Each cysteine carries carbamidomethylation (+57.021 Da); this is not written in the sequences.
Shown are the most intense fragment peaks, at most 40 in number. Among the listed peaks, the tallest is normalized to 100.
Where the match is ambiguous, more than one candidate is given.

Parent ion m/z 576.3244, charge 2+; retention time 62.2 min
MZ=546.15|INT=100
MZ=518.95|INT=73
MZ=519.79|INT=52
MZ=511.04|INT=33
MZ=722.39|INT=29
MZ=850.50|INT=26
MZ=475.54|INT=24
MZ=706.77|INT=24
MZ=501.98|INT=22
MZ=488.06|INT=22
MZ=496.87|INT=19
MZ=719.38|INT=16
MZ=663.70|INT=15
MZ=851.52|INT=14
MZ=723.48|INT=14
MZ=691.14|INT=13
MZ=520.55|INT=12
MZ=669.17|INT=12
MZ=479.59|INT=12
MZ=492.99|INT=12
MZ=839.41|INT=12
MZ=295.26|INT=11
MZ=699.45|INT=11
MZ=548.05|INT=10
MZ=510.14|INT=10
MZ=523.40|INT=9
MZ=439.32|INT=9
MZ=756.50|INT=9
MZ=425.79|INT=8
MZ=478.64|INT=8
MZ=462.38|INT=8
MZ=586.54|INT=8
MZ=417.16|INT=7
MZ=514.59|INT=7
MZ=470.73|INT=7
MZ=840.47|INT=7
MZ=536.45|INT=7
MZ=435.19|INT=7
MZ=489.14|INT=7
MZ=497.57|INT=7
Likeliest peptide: DSVKRLGTYI
P(correct): 99%
Modifications: none
Precursor mass error: -0.3 ppm
Backbone bonds with an ion: 9 of 9
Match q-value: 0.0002
Measured neutral mass: 1150.634 Da
Fragment annotation: 295.26 y2, 425.79 y7 2+, 435.19 y4-H2O, 475.54 y8 2+, 511.04 b9 2+, 518.95 y9 2+, 586.54 b5, 699.45 b6, 722.39 y6, 723.48 y6 iso1, 756.50 b7, 839.41 b8-H2O, 850.50 y7, 851.52 y7 iso1

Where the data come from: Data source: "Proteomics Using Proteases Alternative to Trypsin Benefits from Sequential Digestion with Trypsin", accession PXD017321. The sample analysed here came from Schizosaccharomyces pombe OY26. The sample: strain: oy26; material: whole cell lysate; extract: in-gel digest with AspN. Protein digestion was performed with Asp-N. Tandem mass spectra were obtained on LTQ Orbitrap Elite by means of CID fragmentation. The fragment scans are low resolution (about ±0.5 m/z).